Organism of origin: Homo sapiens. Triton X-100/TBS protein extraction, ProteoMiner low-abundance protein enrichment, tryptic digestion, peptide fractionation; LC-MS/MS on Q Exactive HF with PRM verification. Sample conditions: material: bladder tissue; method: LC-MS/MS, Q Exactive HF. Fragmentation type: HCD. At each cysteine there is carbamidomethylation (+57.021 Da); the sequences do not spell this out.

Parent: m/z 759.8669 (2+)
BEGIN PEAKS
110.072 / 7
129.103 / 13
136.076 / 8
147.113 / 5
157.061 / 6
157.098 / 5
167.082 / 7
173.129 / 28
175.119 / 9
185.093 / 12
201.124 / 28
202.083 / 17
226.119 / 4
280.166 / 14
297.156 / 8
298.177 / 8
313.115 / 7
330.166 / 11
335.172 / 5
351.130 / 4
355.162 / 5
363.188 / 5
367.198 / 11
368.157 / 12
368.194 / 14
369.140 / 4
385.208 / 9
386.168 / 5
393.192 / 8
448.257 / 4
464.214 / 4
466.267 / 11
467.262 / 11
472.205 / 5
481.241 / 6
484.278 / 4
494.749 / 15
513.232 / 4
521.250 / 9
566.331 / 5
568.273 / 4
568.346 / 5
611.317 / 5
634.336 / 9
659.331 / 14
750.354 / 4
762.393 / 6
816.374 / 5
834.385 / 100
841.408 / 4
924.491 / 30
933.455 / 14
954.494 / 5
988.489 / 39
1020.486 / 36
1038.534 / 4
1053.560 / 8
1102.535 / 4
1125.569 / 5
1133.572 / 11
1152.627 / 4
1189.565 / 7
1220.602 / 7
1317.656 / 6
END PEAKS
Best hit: SNPSLSVPSSAESEK
Match confidence: almost certain
Also possible: none
Chemical formula: C62H103N17O27
Theoretical neutral mass: 1517.7209 Da
Intensity explained: 44%
Observed mass: 1517.719 Da
Order not fixed by the main ion series: S1-N2, P8-E12, S13-E14
Fragment matches:
BEGIN PEAKS
110.072 / 7 ?
129.103 / 13 y1-H2O
136.076 / 8 ?
147.113 / 5 y1
157.061 / 6 ?
157.098 / 5 ?
167.082 / 7 ?
173.129 / 28 ?
175.119 / 9 ?
185.093 / 12 ?
201.124 / 28 ?
202.083 / 17 b2
226.119 / 4 ?
280.166 / 14 PSL-H2O internal
297.156 / 8 ?
298.177 / 8 PSL internal
313.115 / 7 ?
330.166 / 11 ?
335.172 / 5 ?
351.130 / 4 ?
355.162 / 5 ?
363.188 / 5 y3
367.198 / 11 ?
368.157 / 12 b4-H2O
368.194 / 14 ?
369.140 / 4 b4-NH3
385.208 / 9 PSLS internal
386.168 / 5 b4
393.192 / 8 ?
448.257 / 4 ?
464.214 / 4 ?
466.267 / 11 ?
467.262 / 11 ?
472.205 / 5 PSSAE internal
481.241 / 6 b5-H2O
484.278 / 4 PSLSV internal
494.749 / 15 ?
513.232 / 4 ?
521.250 / 9 ?
566.331 / 5 ?
568.273 / 4 b6-H2O
568.346 / 5 ?
611.317 / 5 ?
634.336 / 9 ?
659.331 / 14 y13 2+
750.354 / 4 ?
762.393 / 6 ?
816.374 / 5 y8-H2O
834.385 / 100 y8
841.408 / 4 ?
924.491 / 30 ?
933.455 / 14 y9
954.494 / 5 ?
988.489 / 39 ?
1020.486 / 36 y10
1038.534 / 4 ?
1053.560 / 8 ?
1102.535 / 4 ?
1125.569 / 5 ?
1133.572 / 11 y11
1152.627 / 4 ?
1189.565 / 7 ?
1220.602 / 7 y12
1317.656 / 6 y13
END PEAKS